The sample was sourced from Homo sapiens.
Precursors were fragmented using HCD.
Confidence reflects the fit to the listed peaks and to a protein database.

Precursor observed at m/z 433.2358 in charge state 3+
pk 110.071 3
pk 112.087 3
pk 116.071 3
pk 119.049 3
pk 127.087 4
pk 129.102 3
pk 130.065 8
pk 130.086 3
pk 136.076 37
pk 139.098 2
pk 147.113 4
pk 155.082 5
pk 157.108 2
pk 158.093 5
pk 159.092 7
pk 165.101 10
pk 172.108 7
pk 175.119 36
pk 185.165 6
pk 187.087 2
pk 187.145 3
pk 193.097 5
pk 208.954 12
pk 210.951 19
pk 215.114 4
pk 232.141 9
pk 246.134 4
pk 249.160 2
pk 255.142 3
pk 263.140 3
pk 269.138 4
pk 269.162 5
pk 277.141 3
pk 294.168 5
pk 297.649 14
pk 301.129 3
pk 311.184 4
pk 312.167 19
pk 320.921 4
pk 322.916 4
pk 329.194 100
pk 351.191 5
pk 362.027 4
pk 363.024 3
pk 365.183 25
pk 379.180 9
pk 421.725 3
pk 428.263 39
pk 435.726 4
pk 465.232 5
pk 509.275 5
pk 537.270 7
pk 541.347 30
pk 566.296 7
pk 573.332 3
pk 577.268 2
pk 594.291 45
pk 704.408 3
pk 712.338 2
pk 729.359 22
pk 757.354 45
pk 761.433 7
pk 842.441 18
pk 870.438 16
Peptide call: RHGWGYLVPGR
Chance of being right: 99%
From protein: DNA polymerase subunit gamma-1 (POLG, P54098) | Organism: Homo sapiens | Precursor neutral mass: 1296.686 Da | Order not shown by the fragments: R1-H2
Annotated peaks: 175.119 y1 | 232.141 y2 | 329.194 y3 | 165.101 y3(2+) | 428.263 y4 | 541.347 y5 | 704.408 y6 | 761.433 y7 | 294.168 b2 | 351.191 b3 | 537.270 b4 | 269.138 b4(2+) | 594.291 b5 | 297.649 b5(2+) | 757.354 b6 | 379.180 b6(2+) | 870.438 b7 | 435.726 b7(2+) | 157.108 y1-H2O | 158.093 y1-NH3 | 215.114 y2-NH3 | 311.184 y3-H2O | 312.167 y3-NH3 | 277.141 b2-NH3 | 577.268 b5-NH3 | 509.275 a4 | 566.296 a5 | 729.359 a6 | 842.441 a7 | 127.087 PG-CO internal | 155.082 PG internal | 301.129 GWG internal | 110.071 immonium H | 112.087 immonium R-NH3 | 136.076 immonium Y | 159.092 immonium W